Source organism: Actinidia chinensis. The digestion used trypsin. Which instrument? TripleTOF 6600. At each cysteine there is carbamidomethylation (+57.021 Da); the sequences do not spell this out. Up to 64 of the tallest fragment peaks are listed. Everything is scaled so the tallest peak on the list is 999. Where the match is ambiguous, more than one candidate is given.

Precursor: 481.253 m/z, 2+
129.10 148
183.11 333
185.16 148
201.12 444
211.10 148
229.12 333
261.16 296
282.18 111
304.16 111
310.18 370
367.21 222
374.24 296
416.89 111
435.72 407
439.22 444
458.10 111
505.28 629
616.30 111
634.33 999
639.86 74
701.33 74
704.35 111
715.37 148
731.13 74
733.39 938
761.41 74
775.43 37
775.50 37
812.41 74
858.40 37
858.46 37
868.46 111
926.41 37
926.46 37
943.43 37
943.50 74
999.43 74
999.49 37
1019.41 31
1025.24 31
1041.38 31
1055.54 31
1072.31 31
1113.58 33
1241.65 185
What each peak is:
261.16: y2+ +NK
374.24: y3+ +I
505.28: y4+ +M
634.33: y5+ +E
733.39: y6+ +V
229.12: b2+ +EV
129.10: y1-H2O+
616.30: y5-H2O+
715.37: y6-H2O+
310.18: b3-H2O+
439.22: b4-H2O+
201.12: a2+
Candidate sequences:
1. EVVEMINK	very strong, 99%
Molecular formula: C41H72N10O14S
Calculated monoisotopic mass: 960.4950 Da
Protein: 2-hydroxyacyl-CoA lyase (CEY00_Acc30869, A0A2R6PA38)
Protein positions: 328-335
Observed mass: 960.491 Da